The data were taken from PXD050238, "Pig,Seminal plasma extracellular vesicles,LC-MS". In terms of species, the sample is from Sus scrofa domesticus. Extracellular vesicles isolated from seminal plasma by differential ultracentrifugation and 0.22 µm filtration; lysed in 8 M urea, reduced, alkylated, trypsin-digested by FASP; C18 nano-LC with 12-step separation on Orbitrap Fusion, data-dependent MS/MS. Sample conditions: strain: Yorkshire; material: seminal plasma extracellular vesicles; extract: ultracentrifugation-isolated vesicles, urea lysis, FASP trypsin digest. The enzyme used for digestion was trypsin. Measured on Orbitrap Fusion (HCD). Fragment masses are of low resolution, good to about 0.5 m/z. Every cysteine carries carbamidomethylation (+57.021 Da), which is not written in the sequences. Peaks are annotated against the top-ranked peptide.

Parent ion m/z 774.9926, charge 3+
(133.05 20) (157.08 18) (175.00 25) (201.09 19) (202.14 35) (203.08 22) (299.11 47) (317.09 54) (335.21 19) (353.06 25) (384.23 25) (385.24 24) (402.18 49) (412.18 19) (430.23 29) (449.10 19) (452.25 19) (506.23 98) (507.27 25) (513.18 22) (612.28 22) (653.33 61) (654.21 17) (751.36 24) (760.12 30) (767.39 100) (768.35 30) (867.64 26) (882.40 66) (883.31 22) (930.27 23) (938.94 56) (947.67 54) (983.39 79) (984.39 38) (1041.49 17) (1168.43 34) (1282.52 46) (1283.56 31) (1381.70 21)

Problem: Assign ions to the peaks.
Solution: {"y(1)-18": 157.08, "y(1)": 175.00, "b(3)": 202.14, "b(4)-18": 299.11, "b(4)": 317.09, "y(2)": 335.21, "y(6)(2+)": 384.23, "a(5)": 402.18, "b(5)-18": 412.18, "b(5)": 430.23, "y(3)": 449.10, "y(4)": 506.23, "y(4) 13C": 507.27, "y(5)": 653.33, "y(5) 13C": 654.21, "y(13)(2+)": 760.12, "y(6)": 767.39, "y(6) 13C": 768.35, "y(15)(2+)": 867.64, "y(7)": 882.40, "y(7) 13C": 883.31, "y(16)(2+)": 947.67, "y(8)": 983.39, "y(8) 13C": 984.39, "b(10)": 1041.49, "y(10)": 1168.43, "y(11)": 1282.52, "y(11) 13C": 1283.56, "y(12)": 1381.70}

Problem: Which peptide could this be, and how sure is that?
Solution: GGSDLCSQHVNGQTDNFGNCR
Match probability: 99%

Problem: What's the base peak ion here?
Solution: That peak, m/z 767.39, is y(6): the last 6 residues (NFGNCR), charge 1+.

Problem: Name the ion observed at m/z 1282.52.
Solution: At m/z 1282.52: y(11), corresponding to the last 11 residues (NGQTDNFGNCR), charge 1+.